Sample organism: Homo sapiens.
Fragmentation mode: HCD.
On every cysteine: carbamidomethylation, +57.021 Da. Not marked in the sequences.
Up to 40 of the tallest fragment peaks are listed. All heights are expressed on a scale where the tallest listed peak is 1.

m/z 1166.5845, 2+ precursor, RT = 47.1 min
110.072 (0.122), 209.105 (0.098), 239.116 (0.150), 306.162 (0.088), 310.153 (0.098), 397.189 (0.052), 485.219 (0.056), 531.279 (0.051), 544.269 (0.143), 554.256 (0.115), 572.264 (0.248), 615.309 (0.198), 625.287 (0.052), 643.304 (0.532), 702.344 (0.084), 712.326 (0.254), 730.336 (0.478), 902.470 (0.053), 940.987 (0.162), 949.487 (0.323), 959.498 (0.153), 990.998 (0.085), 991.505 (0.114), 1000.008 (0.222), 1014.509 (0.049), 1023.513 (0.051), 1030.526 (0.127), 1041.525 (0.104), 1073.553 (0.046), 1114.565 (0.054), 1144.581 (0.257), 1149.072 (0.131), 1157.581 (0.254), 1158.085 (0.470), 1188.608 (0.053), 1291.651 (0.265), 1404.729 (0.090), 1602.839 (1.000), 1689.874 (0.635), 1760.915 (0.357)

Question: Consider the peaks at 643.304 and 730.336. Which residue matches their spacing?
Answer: The gap equals 87.032 and corresponds to serine (S), which has a residue mass of 87.032.

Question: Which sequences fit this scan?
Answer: WFTHASPTLFNAGTNRPQLSS
Match confidence: confident

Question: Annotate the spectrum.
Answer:
ion	m/z
immonium H	110.072
HA internal	209.105
TH internal	239.116
y3	306.162
THA internal	310.153
THAS internal	397.189
y5	531.279
a4	544.269
b4-H2O	554.256
b4	572.264
a5	615.309
b5-H2O	625.287
b5	643.304
a6	702.344
b6-H2O	712.326
b6	730.336
y8	902.470
b17-H2O++	940.987
y18++	949.487
y9	959.498
y19-H2O++	990.998
y19-NH3++	991.505
y19++	1000.008
b9-H2O	1023.513
y10	1030.526
b9	1041.525
y20++	1073.553
y11	1144.581
precursor-H2O++	1157.581
precursor-NH3++	1158.085
b10	1188.608
y12	1291.651
y13	1404.729
y15	1602.839
y16	1689.874
y17	1760.915